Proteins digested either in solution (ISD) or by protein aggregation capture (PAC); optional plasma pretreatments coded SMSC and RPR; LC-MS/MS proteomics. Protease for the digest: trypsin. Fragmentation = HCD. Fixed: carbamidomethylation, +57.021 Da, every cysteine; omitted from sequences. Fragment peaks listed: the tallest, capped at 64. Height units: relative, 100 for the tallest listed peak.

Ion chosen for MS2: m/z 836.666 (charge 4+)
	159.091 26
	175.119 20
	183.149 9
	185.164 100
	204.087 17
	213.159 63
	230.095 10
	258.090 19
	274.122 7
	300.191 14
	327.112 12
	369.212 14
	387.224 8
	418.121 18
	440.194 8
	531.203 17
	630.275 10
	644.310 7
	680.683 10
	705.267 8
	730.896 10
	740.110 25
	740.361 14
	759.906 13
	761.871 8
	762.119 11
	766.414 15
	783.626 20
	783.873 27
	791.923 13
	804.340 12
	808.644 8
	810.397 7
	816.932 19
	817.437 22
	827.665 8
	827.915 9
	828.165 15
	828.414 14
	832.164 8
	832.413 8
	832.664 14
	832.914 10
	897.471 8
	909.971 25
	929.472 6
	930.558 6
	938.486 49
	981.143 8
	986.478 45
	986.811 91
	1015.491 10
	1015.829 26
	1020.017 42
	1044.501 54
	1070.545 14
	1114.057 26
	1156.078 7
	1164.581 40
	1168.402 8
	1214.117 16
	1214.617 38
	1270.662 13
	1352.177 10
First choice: LVSSPCCIVTSTYGWTANMERIMKAQALR
Match probability: 0.99
Runners-up: none in contention
Mods: only the fixed ones | Monoisotopic mass: 3342.6345 Da | Bonds covered: 17 of 28 | Observed mass: 3342.635 Da | Order not fixed by the main ion series: L1-V2, P5-C6, N18-R21, I22-L28
Explained peaks: 159.091 [immonium W] | 175.119 [y1] | 185.164 [a2] | 213.159 [b2] | 230.095 [int PC-CO] | 258.090 [int PC] | 274.122 [int CI] | 300.191 [b3] | 369.212 [b4-H2O] | 387.224 [b4] | 418.121 [int PCC] | 531.203 [int PCCI] | 630.275 [int PCCIV] | 644.310 [b6] | 730.896 [y12++] | 761.871 [y26++++] | 762.119 [y26++++ isotope] | 766.414 [y13++] | 783.626 [y27++++] | 783.873 [y27++++ isotope] | 804.340 [b7] | 816.932 [y14++] | 817.437 [y14++ isotope] | 832.164 [prec-H2O++++] | 832.413 [prec-NH3++++] | 832.664 [prec-NH3++++ isotope] | 832.914 [prec-NH3++++ 2nd isotope] | 909.971 [y15++] | 929.472 [y16-H2O++] | 930.558 [y8] | 938.486 [y16++] | 986.478 [y25+++] | 986.811 [y25+++ isotope] | 1015.491 [y26+++] | 1015.829 [y26+++ isotope] | 1020.017 [y17++] | 1044.501 [y27+++] | 1070.545 [y18++] | 1114.057 [y19++] | 1156.078 [y20-NH3++] | 1164.581 [y20++] | 1214.117 [y21++] | 1214.617 [y21++ isotope] | 1270.662 [y22++]